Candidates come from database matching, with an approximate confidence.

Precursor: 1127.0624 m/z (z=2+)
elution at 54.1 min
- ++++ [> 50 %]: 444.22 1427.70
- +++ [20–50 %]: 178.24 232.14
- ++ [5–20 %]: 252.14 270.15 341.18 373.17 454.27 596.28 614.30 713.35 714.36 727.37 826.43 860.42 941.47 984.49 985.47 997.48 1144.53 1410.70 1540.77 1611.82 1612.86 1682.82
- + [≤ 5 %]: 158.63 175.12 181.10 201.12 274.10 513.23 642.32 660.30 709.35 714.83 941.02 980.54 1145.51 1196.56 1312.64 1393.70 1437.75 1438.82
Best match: VTGDPTAALPSVFHSLTDPDGR
Match confidence: secure, 99%
Alternatives: none
Modified residues: none
Molecular formula: C98H153N27O34
Mass error: +1.3 ppm
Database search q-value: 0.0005
Neutral mass: 2252.110 Da
Residues the ladder does not order: V1-T2, G3-D4, P5-T6, P10-V12, S15-L16, T17-D18, P19-D20
Annotated peaks: 175.12 y1; 201.12 b2; 232.14 y2; 341.18 int PTAA; 373.17 b4; 444.22 y4; 454.27 int PTAAL; 642.32 b7; 660.30 y6; 713.35 b8; 714.36 y13^2; 826.43 b9; 860.42 y8; 997.48 y9; 1144.53 y10; 1312.64 y12-18; 1393.70 b14; 1427.70 y13; 1540.77 y14; 1611.82 y15; 1682.82 y16

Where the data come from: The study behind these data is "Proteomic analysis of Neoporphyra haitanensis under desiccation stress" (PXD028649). Sample: Pyropia haitanensis. Recorded for this sample: material: thalli; treatment: desiccation to 5% relative water content. Protease for the digest: trypsin. Spectra were recorded on Orbitrap Fusion Lumos using HCD fragmentation.